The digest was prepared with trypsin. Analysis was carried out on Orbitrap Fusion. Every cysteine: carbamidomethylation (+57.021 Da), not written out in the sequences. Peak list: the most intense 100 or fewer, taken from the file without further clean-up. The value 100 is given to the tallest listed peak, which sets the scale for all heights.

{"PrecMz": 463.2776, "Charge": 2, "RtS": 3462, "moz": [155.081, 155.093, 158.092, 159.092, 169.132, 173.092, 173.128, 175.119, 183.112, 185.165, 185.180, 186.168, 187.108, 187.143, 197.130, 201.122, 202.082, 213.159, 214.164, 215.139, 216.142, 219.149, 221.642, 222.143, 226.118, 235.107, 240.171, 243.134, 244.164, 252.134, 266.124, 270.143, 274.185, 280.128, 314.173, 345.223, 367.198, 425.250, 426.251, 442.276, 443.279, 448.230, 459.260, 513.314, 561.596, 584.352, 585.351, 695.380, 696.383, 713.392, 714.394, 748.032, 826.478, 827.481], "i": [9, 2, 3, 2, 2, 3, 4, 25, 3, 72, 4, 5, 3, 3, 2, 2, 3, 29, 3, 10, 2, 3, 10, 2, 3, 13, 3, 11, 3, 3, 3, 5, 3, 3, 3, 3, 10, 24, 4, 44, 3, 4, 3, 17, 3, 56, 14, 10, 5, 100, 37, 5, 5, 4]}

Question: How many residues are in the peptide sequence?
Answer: A total of 9 residues.

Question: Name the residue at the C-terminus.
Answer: Arginine, R.

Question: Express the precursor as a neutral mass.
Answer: Computed: 924.541 Da. Method: (m/z − 1.00728) × 2.

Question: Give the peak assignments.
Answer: 175.12 [y1+]; 345.22 [y3+]; 442.28 [y4+]; 221.64 [y4++]; 513.31 [y5+]; 584.35 [y6+]; 713.39 [y7+]; 826.48 [y8+]; 213.16 [b2+]; 158.09 [y1-NH3+]; 425.25 [y4-NH3+]; 695.38 [y7-H2O+]; 185.17 [a2+]; 155.08 [PG internal]; 215.14 [LE-CO internal]; 226.12 [APG internal]; 243.13 [LE internal]; 314.17 [LEA internal]; 186.17 [a2+ M+1]; 214.16 [b2+ M+1]; 216.14 [LE-CO internal M+1]; 222.14 [y4++ M+1]; 426.25 [y4-NH3+ M+1]; 443.28 [y4+ M+1]; 585.35 [y6+ M+1]; 696.38 [y7-H2O+ M+1]; 714.39 [y7+ M+1]; 827.48 [y8+ M+1]

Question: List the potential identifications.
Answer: VLEAAPGIR
Estimated probability: 0.99
Alternatives: nothing close

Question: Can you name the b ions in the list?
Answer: b2.

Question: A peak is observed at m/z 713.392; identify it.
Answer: Assignment for m/z 713.392: y7+, i.e. the last 7 residues (EAAPGIR), charge 1+.